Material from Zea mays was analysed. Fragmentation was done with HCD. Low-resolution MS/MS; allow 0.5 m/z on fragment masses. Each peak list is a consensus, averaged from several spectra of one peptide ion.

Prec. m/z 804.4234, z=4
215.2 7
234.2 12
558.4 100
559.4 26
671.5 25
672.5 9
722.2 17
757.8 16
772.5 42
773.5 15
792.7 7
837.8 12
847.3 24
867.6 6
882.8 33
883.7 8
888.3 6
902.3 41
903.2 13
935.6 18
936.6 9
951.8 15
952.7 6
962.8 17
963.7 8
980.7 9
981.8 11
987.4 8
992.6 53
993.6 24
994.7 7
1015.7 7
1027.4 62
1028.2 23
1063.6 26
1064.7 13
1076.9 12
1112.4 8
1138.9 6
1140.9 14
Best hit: LHPPVPLLLPHYSLDAC[+57.0215]EVAGYTIPANTR
Confidence: good
Mods: carbamidomethylation on C17
Molecular formula: C147H228N38O41S
Monoisotopic mass: 3213.6645 Da
Backbone bonds with an ion: 11 of 28
Protein's organism: Zea mays
Order taken from the database: L1-L8, P10-D15, C17-E18, P25-R29
Peak assignments: 558.4 is y5; 1027.4 is b18++; 992.6 is y9; 772.5 is y7; 882.8 is b16++; 1063.6 is y10; 559.4 is y5 13C; 671.5 is y6; 847.3 is b15++; 993.6 is y9 13C; 935.6 is y8; 962.8 is b17++ or b9-H2O; 773.5 is y7 13C; 1140.9 is b21++; 1064.7 is y10 13C; 1076.9 is b19++; 234.2 is b2-NH3; 672.5 is y6 13C; 980.7 is b9; 936.6 is y8 13C; 1112.4 is b20++; 867.6 is b8